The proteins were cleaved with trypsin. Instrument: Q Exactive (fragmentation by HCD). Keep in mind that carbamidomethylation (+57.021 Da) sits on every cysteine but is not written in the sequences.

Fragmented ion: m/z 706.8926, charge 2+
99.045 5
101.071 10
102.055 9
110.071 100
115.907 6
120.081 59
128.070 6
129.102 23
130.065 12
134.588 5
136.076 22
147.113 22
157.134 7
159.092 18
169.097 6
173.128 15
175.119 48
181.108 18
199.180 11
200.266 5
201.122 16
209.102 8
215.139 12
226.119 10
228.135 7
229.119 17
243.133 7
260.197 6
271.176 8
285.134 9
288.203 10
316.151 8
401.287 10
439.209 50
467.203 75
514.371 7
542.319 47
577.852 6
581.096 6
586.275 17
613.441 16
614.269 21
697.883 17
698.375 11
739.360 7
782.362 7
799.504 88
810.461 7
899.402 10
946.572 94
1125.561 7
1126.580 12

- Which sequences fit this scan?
  [-17.0265]-QFAHFGEVILIR [near certain]

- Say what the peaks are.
  101.07 imm. Q
102.06 imm. E
110.07 imm. H
120.08 imm. F
175.12 y(1)
181.11 int AH-CO
201.12 int EV-CO
209.10 int AH
229.12 int EV
271.18 y(2)-NH3
285.13 int HF
288.20 y(2)
401.29 y(3)
439.21 a(4)
467.20 b(4)
514.37 y(4)
542.32 y(9)^2
586.28 a(5)
613.44 y(5)
614.27 b(5)
697.88 precursor-H2O^2
698.38 precursor-NH3^2
799.50 y(7)
899.40 b(8)
946.57 y(8)

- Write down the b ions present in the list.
  b4, b5 and b8.